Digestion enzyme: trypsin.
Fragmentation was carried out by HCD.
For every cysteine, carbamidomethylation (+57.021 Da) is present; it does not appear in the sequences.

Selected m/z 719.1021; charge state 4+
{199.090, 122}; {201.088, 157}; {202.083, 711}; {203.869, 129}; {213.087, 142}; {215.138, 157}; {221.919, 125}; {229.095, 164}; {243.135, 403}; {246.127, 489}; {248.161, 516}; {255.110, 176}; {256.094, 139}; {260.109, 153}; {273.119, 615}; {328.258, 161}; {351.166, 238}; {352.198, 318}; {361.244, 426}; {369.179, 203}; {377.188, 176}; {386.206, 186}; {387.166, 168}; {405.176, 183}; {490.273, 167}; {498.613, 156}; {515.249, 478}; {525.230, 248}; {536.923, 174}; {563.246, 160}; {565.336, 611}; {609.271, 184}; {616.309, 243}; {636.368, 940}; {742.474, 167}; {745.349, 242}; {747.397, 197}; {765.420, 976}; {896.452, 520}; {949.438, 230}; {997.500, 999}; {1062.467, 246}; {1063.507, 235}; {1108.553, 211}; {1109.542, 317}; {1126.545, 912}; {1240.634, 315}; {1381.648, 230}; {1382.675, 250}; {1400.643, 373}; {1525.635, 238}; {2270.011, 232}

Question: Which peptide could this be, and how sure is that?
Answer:
  NSALETFANNLEAVCIETMEAGFLTK (99%)

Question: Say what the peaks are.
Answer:
m/z 248.16: y2
m/z 361.24: y3
m/z 565.34: y5
m/z 636.37: y6
m/z 765.42: y7
m/z 896.45: y8
m/z 997.50: y9
m/z 1126.55: y10
m/z 202.08: b2
m/z 273.12: b3
m/z 386.21: b4
m/z 515.25: b5
m/z 1062.47: b10
m/z 747.40: y7-H2O
m/z 1108.55: y10-H2O
m/z 1381.65: y12-H2O
m/z 255.11: b3-H2O
m/z 256.09: b3-NH3
m/z 369.18: b4-NH3
m/z 745.35: b7-H2O
m/z 201.09: internal EA
m/z 215.14: internal LT
m/z 229.10: internal NN
m/z 243.14: internal LE
m/z 260.11: internal VC
m/z 405.18: internal EAGF

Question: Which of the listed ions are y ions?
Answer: y2, y3, y5, y6, y7, y8, y9 and y10.

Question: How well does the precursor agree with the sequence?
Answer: The computed m/z is 719.0979; the error is therefore +5.9 ppm.